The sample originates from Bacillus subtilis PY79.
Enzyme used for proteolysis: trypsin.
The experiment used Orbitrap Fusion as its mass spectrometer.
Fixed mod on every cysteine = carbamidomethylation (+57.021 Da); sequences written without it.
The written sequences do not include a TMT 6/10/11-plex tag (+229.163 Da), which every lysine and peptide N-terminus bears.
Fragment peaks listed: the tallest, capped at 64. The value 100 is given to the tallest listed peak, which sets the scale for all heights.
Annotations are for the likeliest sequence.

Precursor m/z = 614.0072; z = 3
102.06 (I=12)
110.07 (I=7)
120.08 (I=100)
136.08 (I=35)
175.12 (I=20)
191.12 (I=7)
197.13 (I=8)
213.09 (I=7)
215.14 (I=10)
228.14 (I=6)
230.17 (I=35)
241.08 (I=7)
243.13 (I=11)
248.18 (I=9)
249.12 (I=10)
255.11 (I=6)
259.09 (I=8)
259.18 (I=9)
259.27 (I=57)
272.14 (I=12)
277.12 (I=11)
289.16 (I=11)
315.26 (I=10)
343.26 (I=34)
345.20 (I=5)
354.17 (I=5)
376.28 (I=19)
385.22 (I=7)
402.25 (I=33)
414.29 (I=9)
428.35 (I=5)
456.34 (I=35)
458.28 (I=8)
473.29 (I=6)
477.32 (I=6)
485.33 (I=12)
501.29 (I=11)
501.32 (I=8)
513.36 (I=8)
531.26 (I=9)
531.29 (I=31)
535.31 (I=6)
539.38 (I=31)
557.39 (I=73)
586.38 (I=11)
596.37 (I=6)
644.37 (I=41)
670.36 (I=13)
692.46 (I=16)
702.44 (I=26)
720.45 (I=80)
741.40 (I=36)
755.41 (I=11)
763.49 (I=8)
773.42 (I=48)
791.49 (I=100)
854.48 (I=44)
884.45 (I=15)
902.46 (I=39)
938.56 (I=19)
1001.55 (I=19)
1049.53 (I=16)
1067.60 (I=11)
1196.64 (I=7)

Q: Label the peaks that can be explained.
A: 175.12 (y1) | 289.16 (y2) | 402.25 (y3) | 531.29 (y4) | 644.37 (y5) | 773.42 (y6) | 902.46 (y7) | 1049.53 (y8) | 343.26 (b1) | 456.34 (b2) | 557.39 (b3) | 720.45 (b4) | 791.49 (b5) | 938.56 (b6) | 1067.60 (b7) | 1196.64 (b8) | 272.14 (y2-NH3) | 385.22 (y3-NH3) | 755.41 (y6-H2O) | 884.45 (y7-H2O) | 539.38 (b3-H2O) | 702.44 (b4-H2O) | 315.26 (a1) | 428.35 (a2) | 692.46 (a4) | 763.49 (a5) | 197.13 (int(IT-H2O)) | 215.14 (int(IT)) | 228.14 (int(LN)) | 241.08 (int(EE-H2O)) | 243.13 (int(EL)) | 249.12 (int(FE-CO)) | 259.09 (int(EE)) | 277.12 (int(FE)) | 102.06 (imm E) | 120.08 (imm F) | 136.08 (imm Y) | 230.17 (intact tag)

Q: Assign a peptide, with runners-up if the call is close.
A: LITYAFEELELNR [very strong]